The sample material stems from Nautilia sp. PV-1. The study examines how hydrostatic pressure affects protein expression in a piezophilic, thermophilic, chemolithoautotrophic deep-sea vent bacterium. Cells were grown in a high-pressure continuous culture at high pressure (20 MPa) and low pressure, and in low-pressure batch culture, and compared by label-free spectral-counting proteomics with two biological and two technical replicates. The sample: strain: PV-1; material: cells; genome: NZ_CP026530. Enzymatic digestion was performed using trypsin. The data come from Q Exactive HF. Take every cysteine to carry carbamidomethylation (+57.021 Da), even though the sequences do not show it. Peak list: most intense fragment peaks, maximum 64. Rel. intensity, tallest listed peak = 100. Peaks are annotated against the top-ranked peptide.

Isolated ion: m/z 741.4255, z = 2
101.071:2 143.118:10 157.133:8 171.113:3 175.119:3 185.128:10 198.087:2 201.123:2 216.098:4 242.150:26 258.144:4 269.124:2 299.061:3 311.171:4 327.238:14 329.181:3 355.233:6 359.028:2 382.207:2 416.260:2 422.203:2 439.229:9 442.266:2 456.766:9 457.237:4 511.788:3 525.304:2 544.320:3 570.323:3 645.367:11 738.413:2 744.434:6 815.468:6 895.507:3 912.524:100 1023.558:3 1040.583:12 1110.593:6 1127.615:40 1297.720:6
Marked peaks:
Q immonium: 101.071
int LG-CO: 143.118
a(2): 157.133
int LG: 171.113
y(1): 175.119
b(2): 185.128
int SQ-H2O: 198.087
int IS: 201.123
int SQ: 216.098
b(3): 242.150
int GIS: 258.144
int ISQ-H2O: 311.171
a(4): 327.238
int ISQ: 329.181
b(4): 355.233
y(3): 416.260
b(5): 442.266
y(8)^2+: 456.766
int VTQQ: 457.237
y(9)-H2O^2+: 511.788
y(4): 544.320
b(6): 570.323
y(5): 645.367
b(8): 738.413
y(6): 744.434
y(7): 815.468
y(8): 912.524
y(9)-NH3: 1023.558
y(9): 1040.583
y(10)-NH3: 1110.593
y(10): 1127.615
y(12): 1297.720
Putative peptide: ALGISQPAVTQQIR
Assignment confidence: confident, 99%
Modified residues: none
Chemical formula: C64H112N20O20
Calculated mass: 1480.8362 Da
Error: +0.2 ppm
Share of listed intensity explained: 92%
Bonds covered: 11 of 13
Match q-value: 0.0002